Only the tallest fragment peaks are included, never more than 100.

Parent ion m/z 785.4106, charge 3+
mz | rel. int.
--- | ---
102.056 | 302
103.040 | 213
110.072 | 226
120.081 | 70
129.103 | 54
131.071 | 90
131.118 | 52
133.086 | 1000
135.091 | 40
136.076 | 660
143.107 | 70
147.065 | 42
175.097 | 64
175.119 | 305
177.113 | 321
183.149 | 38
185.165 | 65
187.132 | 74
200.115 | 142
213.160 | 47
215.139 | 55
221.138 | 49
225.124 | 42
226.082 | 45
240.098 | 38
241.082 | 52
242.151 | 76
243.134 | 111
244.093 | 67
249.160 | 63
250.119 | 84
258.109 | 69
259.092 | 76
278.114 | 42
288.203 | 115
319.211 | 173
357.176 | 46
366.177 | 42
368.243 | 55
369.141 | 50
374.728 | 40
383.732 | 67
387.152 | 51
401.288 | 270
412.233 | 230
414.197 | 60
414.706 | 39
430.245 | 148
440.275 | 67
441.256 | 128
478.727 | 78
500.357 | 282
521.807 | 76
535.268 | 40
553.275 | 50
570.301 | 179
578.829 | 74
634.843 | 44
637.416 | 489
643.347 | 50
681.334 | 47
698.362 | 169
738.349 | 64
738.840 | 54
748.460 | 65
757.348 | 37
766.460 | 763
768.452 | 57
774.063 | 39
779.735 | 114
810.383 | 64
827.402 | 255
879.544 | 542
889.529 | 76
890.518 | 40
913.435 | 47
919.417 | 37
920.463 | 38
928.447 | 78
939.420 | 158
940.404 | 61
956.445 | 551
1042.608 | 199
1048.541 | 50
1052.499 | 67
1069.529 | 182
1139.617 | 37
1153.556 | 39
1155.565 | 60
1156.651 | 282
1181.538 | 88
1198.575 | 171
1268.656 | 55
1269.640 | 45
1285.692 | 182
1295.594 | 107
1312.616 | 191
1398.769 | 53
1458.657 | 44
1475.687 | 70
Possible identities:
  [Carbamyl]-RLQEQEELENYIEHVLLR	0.80
Fragment annotation: E immonium 102.06, H immonium 110.07, Y immonium 136.08, y1+ 175.12, int. VL-CO 185.17, b1+ 200.12, int. VL 213.16, int. EL-CO 215.14, int. EL-H2O 225.12, int. EN-H2O 226.08, int. QE-H2O 240.10, int. EE-H2O 241.08, int. LQ 242.15, int. EL 243.13, int. EN 244.09, int. NY-CO 250.12, int. QE 258.11, int. EE 259.09, int. NY 278.11, y2+ 288.20, y5++ 319.21, int. LEN 357.18, int. EHV 366.18, int. EQE-H2O 369.14, y6-H2O++ 374.73, y6++ 383.73, int. EQE 387.15, y3+ 401.29, y7++ 440.28, b3+ 441.26, b7++ 478.73, y4+ 500.36, y8++ 521.81, b8++ 535.27, b4-NH3+ 553.28, b4+ 570.30, y9++ 578.83, y10-NH3++ 634.84, y5+ 637.42, y10++ 643.35, b5-NH3+ 681.33, b5+ 698.36, b11++ 738.35, y6+ 766.46, p-NH3+++ 779.74, b6-NH3+ 810.38, b6+ 827.40, y7+ 879.54, b14-NH3++ 919.42, a7+ 928.45, b7-NH3+ 939.42, b7+ 956.45, y8+ 1042.61, b8-NH3+ 1052.50, b8+ 1069.53, y9-NH3+ 1139.62, y9+ 1156.65, b9-NH3+ 1181.54, b9+ 1198.58, y10-NH3+ 1268.66, y10+ 1285.69, b10-NH3+ 1295.59, b10+ 1312.62, y11+ 1398.77, b11-NH3+ 1458.66, b11+ 1475.69

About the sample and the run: Organisms in this study: Homo sapiens and Mus musculus. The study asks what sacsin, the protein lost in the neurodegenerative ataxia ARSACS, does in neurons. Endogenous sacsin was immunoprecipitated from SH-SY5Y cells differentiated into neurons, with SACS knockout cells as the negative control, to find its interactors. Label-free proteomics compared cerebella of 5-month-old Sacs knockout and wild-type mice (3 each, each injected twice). The digestion used trypsin. The fragmentation method was HCD.